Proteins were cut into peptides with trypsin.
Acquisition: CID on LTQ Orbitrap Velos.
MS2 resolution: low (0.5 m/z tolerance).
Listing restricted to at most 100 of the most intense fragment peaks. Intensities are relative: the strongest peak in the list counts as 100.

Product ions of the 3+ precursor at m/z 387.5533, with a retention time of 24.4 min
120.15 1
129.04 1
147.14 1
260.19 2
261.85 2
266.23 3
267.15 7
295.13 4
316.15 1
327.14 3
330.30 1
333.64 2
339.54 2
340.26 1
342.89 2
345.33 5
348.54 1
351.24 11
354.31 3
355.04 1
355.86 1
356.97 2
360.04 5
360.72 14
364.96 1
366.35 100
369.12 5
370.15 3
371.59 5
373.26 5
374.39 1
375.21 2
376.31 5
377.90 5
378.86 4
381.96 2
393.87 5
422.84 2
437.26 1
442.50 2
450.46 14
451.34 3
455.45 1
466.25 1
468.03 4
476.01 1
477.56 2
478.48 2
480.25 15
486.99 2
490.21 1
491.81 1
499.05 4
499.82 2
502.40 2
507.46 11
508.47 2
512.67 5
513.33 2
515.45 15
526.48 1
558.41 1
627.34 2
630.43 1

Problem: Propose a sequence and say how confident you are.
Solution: M(+15.99)NIRQEILK
Reliability: 99%

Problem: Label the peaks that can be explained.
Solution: 260.19 y2, 266.23 b4(2+), 373.26 y3, 374.39 y3 13C, 375.21 b3, 393.87 y6(2+), 450.46 y7(2+), 507.46 y8(2+)

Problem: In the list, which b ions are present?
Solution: b3 and b4.

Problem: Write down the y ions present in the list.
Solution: y2, y3, y6, y7 and y8.